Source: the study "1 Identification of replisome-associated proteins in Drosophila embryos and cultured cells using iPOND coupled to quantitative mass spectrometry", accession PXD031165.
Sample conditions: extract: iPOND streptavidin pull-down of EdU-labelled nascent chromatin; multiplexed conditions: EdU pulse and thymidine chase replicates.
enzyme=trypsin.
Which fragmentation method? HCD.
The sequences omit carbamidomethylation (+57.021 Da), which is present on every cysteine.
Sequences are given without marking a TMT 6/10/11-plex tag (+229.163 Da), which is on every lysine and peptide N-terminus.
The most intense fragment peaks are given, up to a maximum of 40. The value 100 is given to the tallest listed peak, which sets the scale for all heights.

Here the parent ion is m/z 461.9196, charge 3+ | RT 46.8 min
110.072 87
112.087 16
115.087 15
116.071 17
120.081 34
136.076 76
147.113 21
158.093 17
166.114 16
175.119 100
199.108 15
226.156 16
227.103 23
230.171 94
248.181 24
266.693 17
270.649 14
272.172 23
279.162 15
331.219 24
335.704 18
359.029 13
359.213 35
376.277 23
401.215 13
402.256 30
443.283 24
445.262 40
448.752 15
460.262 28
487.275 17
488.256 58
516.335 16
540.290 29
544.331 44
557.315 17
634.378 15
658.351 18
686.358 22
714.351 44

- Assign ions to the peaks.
  175.12 -> y1 +R, 331.22 -> y2 +R, 166.11 -> y2++, 460.26 -> y3 +E, 557.32 -> y4 +P, 279.16 -> y4++, 335.70 -> y5++ +L, 448.75 -> y7++ +PE, 359.21 -> b1 +E, 488.26 -> b2 +E, 714.35 -> b4 +PE, 158.09 -> y1-NH3, 540.29 -> y4-NH3, 270.65 -> y4-NH3++, 686.36 -> a4, 112.09 -> immonium R-NH3, 230.17 -> intact tag

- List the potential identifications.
  EEPELPERR, 0.99

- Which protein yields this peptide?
  FI01202p (Phs, Q9VUS0), residues 553 to 561 (other genes whose proteins hold it: 8).

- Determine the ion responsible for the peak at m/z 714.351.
  At m/z 714.351: b4, corresponding to the first 4 residues (EEPE), charge 1+.